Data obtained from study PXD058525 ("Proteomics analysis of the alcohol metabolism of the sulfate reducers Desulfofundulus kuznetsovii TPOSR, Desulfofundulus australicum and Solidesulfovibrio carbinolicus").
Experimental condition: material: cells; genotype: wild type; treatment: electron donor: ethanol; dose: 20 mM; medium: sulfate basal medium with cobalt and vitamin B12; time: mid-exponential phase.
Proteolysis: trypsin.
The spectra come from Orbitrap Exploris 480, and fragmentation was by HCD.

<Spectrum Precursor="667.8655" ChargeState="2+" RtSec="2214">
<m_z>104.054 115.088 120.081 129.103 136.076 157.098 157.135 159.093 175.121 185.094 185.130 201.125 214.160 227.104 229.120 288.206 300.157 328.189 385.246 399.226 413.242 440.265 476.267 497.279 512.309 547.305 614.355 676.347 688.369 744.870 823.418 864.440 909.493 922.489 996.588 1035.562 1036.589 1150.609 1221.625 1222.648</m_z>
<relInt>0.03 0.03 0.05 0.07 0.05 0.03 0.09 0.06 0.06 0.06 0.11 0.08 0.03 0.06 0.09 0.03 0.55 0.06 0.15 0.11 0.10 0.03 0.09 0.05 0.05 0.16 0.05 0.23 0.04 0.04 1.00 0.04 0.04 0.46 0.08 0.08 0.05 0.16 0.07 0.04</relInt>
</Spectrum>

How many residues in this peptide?
The peptide is 12 residues long.

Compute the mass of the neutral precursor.
First m/z − 1.00728, then × 2: 1333.716 Da.

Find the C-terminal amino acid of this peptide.
Arginine, symbol R.

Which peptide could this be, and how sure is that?
LADLVFEAGMLR
How sure: 99%

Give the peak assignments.
175.121 y1, 288.206 y2, 476.267 y4, 547.305 y5, 676.347 y6, 823.418 y7, 922.489 y8, 1035.562 y9, 1150.609 y10, 1221.625 y11, 185.130 b2, 300.157 b3, 413.242 b4, 512.309 b5, 157.135 a2, 385.246 a4, 201.125 internal DL-CO, 229.120 internal DL, 328.189 internal DLV, 399.226 internal ADLV, 104.054 imm. M, 120.081 imm. F

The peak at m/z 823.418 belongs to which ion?
The peak at m/z 823.418 is the ion y7, which here means the last 7 residues (FEAGMLR), charge 1+.

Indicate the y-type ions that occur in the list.
y1, y2, y4, y5, y6, y7, y8, y9, y10 and y11.

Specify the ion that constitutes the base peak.
The signal at m/z 823.418 is annotated y7: the last 7 residues (FEAGMLR), charge 1+.

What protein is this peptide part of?
5'-deoxynucleotidase (C3Y92_02985, A0A4P6HK82, Solidesulfovibrio carbinolicus), residues 20 to 31.